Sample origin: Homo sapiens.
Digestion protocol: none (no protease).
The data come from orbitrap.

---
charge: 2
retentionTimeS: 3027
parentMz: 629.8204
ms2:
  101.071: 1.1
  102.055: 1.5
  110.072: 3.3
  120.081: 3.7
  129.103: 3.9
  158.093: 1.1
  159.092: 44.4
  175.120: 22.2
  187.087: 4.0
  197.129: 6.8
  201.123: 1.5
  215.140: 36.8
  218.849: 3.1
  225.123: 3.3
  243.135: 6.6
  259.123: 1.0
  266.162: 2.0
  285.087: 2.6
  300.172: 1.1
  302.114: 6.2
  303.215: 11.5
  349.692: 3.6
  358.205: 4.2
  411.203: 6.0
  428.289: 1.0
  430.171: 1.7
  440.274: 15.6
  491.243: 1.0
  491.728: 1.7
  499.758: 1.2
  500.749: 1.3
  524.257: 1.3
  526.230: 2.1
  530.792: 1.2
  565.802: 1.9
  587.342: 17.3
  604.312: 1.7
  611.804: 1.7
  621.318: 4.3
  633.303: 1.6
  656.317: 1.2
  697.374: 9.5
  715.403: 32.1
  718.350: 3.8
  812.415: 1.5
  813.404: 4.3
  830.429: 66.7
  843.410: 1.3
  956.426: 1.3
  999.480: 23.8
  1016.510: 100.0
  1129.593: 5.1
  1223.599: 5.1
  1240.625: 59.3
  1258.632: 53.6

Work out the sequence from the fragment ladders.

The precursor ion (m/z 629.8204, charge 2+) has a neutral mass of 1257.626 Da.

The y series is read from the C-terminus and starts from water plus a proton (19.018):
y1 175.120: +156.102 = R
y2 303.215: +128.095 = K
y3 440.274: +137.059 = H
y4 587.342: +147.068 = F
y5 715.403: +128.061 = Q
y6 830.429: +115.026 = D
y7 1016.510: +186.081 = W
y8 1129.593: +113.083 = L/I
From the end of the y ladder to the whole peptide (MH+): 129.04 = E

The b ladder begins at 1.007 (a proton) and is read from the N-terminus:
b2 243.135: +242.128 = a gap consistent with E + L/I, or K + N
b(n) 956.426: +713.291 = a gap that this step does not resolve
Last b ion to whole peptide (MH+, less water): 284.20 = a gap consistent with K + R

With a calculated mass of 1257.625 Da, ELWDQFHKR is the matched peptide. Note that the steps do not separate L from I.

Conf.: confident
Annotation: immonium Q (101.071), a1 (102.055), immonium H (110.072), immonium F (120.081), y1-NH3 (158.093), immonium W (159.092), y1 (175.120), a2 (215.140), b2-H2O (225.123), b2 (243.135), int. HK (266.162), int. LW (300.172), int. WD (302.114), y2 (303.215), y5-NH3^2 (349.692), y5^2 (358.205), b3-H2O (411.203), int. WDQ (430.171), y3 (440.274), y7-H2O^2 (499.758), b4-H2O (526.230), y4 (587.342), y5 (715.403), y6-H2O (812.415), y6-NH3 (813.404), y6 (830.429), b7 (956.426), y7-NH3 (999.480), y7 (1016.510), y8 (1129.593), precursor (1258.632)